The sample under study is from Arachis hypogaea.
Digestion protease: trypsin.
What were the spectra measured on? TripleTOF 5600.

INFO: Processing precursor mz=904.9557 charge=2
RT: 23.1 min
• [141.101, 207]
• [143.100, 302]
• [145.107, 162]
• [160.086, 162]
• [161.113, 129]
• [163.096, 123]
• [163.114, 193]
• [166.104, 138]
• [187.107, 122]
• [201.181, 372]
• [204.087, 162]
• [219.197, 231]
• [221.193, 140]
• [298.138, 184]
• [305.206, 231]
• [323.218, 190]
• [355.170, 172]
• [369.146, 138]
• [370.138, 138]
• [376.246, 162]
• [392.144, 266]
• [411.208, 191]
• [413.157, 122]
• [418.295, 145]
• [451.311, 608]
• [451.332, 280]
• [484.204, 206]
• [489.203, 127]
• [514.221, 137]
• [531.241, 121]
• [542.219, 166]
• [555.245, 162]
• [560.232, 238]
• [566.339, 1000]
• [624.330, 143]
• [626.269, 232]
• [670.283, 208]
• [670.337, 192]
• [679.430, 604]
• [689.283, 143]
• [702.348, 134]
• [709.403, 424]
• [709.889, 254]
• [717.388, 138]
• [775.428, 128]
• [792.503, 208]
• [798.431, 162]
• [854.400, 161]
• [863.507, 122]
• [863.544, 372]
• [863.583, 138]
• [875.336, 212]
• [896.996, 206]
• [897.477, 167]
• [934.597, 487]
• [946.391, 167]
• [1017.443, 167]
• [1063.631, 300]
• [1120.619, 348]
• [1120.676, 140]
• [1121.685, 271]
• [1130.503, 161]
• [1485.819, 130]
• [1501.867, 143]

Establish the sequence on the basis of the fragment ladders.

For precursor m/z 904.9557 and charge 2+: neutral mass 1807.897 Da.

Beginning at water plus a proton (19.018), read the y ions from the C-terminus:
y1 451.311: +432.293 = K(+304.21)
y2 566.339: +115.028 = D
y3 679.430: +113.091 = L/I
y4 792.503: +113.073 = L/I
y5 863.544: +71.041 = A
y6 934.597: +71.053 = A
y7 1063.631: +129.034 = E
From the final y ion to the full peptide (MH+): 745.27 = unidentified residues

b ladder (N-terminus first), start = proton (1.007):
b 392.144: +391.137 = unidentified residues
b 489.203: +97.059 = P
b 560.232: +71.029 = A
b 689.283: +129.051 = E
b 875.336: +186.053 = a gap that may be A + D, or E + G (this step gives no order)
b 946.391: +71.055 = A
b 1130.503: +184.112 = a gap that may be A + L/I (this step gives no order)
From the last b ion to the whole peptide (MH+ - H2O): 660.39 = unidentified residues

Joining the ladders at b 689.283 and y 1063.631: 57.00 = G

Combined: (391.137 Da)PAEGEAALLDK[+304.2054]. These steps give only the mass of each gap. L is written for L/I.

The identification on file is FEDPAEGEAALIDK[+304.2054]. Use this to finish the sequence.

- FED: calculated 391.138, observed 391.137
The peptide's calculated mass is 1807.915 Da.

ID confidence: 0.99
Peak identities: 298.138: int. PAE, 392.144: b3, 451.311: y1, 484.204: int. PAEGE, 489.203: b4, 542.219: b5-H2O, 555.245: int. PAEGEA, 560.232: b5, 566.339: y2, 679.430: y3, 689.283: b6, 709.403: y11++, 792.503: y4, 863.544: y5, 875.336: b8, 934.597: y6, 946.391: b9, 1063.631: y7, 1130.503: b11